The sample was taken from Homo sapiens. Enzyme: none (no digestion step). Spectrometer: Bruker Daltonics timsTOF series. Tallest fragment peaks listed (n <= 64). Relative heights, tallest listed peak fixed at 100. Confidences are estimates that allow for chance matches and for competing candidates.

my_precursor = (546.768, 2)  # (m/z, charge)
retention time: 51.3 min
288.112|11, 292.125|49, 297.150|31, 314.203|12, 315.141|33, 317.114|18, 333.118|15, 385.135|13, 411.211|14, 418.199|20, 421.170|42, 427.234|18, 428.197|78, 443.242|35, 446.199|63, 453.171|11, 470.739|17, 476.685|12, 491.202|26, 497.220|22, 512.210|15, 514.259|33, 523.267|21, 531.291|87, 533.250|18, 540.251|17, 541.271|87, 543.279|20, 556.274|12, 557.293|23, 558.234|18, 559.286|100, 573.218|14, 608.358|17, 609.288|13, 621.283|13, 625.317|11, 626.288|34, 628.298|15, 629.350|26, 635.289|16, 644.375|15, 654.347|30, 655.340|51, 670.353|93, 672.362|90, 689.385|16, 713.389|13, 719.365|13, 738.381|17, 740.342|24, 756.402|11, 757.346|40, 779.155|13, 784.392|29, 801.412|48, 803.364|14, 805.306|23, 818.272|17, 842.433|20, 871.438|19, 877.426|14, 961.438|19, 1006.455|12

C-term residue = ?
W = tryptophan.

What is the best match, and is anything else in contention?
1. IMNSLIESW, secure

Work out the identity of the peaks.
292.125 (y2+), 314.203 (int(SLI)), 333.118 (int(MNS)), 421.170 (y3+), 428.197 (b4-H2O+), 443.242 (int(SLIE)), 446.199 (b4+), 531.291 (a5+), 541.271 (b5-H2O+), 559.286 (b5+), 644.375 (a6+), 654.347 (b6-H2O+), 655.340 (b6-NH3+), 672.362 (b6+), 784.392 (b7-NH3+), 801.412 (b7+), 871.438 (b8-NH3+), 961.438 (y8-H2O+)

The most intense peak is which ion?
The ion b5+ accounts for m/z 559.286: the first 5 residues (IMNSL), charge 1+.

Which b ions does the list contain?
b4, b5, b6 and b7.

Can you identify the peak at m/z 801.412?
The peak at m/z 801.412 comes from b7+, that is, the first 7 residues (IMNSLIE), charge 1+.

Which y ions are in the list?
y2 and y3.